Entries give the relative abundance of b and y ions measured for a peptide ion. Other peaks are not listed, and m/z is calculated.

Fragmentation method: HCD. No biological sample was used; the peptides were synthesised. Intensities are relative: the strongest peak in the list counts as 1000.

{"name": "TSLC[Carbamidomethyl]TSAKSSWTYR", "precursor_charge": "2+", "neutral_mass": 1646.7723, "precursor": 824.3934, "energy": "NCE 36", "moz": [175.119,189.087,302.171,338.182,439.230,462.202,593.796,625.309,673.812,712.341,730.354,799.373,927.468,998.505,1085.537,1186.585,1346.616,1459.700], "intensity": [398,306,55,75,178,48,53,76,252,305,179,1000,529,471,897,905,553,59], "annotation": ["y1","b2","b3","y2","y3","b4","y10 2+","y4","y11 2+","y5","y12 2+","y6","y7","y8","y9","y10","y11","y12"]}

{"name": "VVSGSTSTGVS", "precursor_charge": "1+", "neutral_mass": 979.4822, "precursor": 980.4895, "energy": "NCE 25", "moz": [199.144,343.198,363.187,430.230,450.219,531.277,551.267,618.309,638.299,695.321,719.357,776.378,782.353,875.447,881.421], "intensity": [15,29,36,43,49,164,145,126,52,87,186,457,230,1000,56], "annotation": ["b2","b4","y4","b5","y5","b6","y6","b7","y7","y8","b8","b9","y9","b10","y10"]}

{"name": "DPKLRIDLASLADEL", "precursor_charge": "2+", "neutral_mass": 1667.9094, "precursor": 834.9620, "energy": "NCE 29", "moz": [132.102,213.087,261.145,341.182,376.171,419.743,447.209,476.285,511.803,555.319,560.293,610.367,611.861,647.380,704.893,718.362,723.451,728.922,769.415,777.448,831.446,838.478,951.562,1022.599,1109.631,1215.658,1222.715,1293.753,1328.742,1408.779,1456.837,1537.822], "intensity": [27,31,93,29,86,14,74,19,49,213,60,30,216,1000,408,27,97,38,296,909,22,81,64,141,98,29,114,176,43,90,6,11], "annotation": ["y1","b2","y2","b3","y3","b7 2+","y4","b8 2+","b9 2+","b10 2+","y5","b5","b11 2+","b12 2+","b13 2+","y7","b6","y13 2+","b14 2+","y14 2+","y8","b7","b8","b9","b10","y11","b11","b12","y12","b13","y13","b14"]}

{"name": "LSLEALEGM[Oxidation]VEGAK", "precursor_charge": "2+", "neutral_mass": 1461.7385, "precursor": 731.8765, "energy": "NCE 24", "moz": [147.113,201.123,218.150,275.171,314.207,404.214,418.695,443.250,475.237,503.282,510.755,514.287,575.276,627.371,631.818,650.318,675.334,707.339,756.414,813.435,836.382,949.466,960.471,1020.503,1059.539,1149.546,1188.582,1245.603,1262.630,1316.640,1349.662], "intensity": [73,162,32,194,53,137,3,235,15,70,34,344,47,193,295,82,55,908,156,20,1000,737,37,712,34,345,55,11,82,24,34], "annotation": ["y1","b2","y2","y3","b3","y4","y8 2+","b4","y9 2+","y5","y10 2+","b5","y11 2+","b6","y12 2+","y6","y13 2+","y7","b7","b8","y8","y9","b9","y10","b10","y11","b11","b12","y12","b13","y13"]}

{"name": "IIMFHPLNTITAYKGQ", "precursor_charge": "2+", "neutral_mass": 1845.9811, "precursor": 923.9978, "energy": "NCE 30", "moz": [147.076,204.098,227.175,332.193,358.216,495.256,505.284,534.289,566.293,641.355,642.343,667.341,671.859,739.396,745.394,780.425,810.914,850.963,852.480,867.456,881.473,966.523,995.516,1067.571,1108.600,1180.655,1205.652,1281.702,1342.711,1352.740,1489.780,1515.803], "intensity": [319,73,643,938,390,399,138,149,172,203,799,273,221,73,111,58,215,189,126,55,73,116,122,227,122,226,1000,158,202,469,58,354], "annotation": ["y1","y2","b2","y3","b3","y4","b4","b9 2+","y5","b11 2+","b5","y6","y12 2+","b6","y13 2+","y7","y14 2+","b15 2+","b7","y15 2+","y8","b8","y9","b9","y10","b10","y11","b11","y12","b12","y13","b13"]}

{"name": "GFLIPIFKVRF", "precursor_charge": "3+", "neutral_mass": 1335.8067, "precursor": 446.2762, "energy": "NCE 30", "moz": [166.086,205.097,318.181,322.187,348.713,405.255,421.256,453.782,510.324,549.351,566.866,696.419,809.503,906.556], "intensity": [53,98,25,9,30,42,34,1000,104,66,26,290,81,297], "annotation": ["y1","b2","b3","y2","y5 2+","y6 2+","y3","y7 2+","y8 2+","y4","y9 2+","y5","y6","y7"]}

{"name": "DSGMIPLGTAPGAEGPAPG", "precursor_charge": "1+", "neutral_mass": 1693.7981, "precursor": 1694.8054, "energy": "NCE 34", "moz": [173.092,203.066,244.129,260.088,341.182,391.128,398.203,504.212,527.246,598.283,601.265,655.305,714.349,752.357,771.371,823.394,872.418,924.442,943.455,981.464,1168.567,1191.600,1297.609,1304.684], "intensity": [165,3,20,29,50,107,110,52,44,22,29,12,13,1000,12,137,26,9,40,28,8,129,5,5], "annotation": ["y2","b2","y3","b3","y4","b4","y5","b5","y6","y7","b6","y8","b7","y9","b8","y10","b9","y11","b10","y12","b13","y14","b14","y15"]}

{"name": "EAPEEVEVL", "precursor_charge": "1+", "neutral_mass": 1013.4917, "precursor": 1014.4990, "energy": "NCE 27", "moz": [201.087,231.170,298.140,360.213,427.182,459.281,556.225,588.324,655.293,784.336,814.419,883.404,885.456], "intensity": [27,30,26,12,97,20,348,32,924,952,810,1000,12], "annotation": ["b2","y2","b3","y3","b4","y4","b5","y5","b6","b7","y7","b8","y8"]}

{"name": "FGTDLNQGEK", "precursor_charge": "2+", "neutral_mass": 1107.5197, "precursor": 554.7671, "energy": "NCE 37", "moz": [147.113,205.097,276.155,306.145,333.177,344.685,421.172,461.235,534.256,575.278,648.299,688.362,803.389,904.437,961.458], "intensity": [377,989,131,142,758,12,106,493,7,1000,7,874,695,399,766], "annotation": ["y1","b2","y2","b3","y3","y6 2+","b4","y4","b5","y5","b6","y6","y7","y8","y9"]}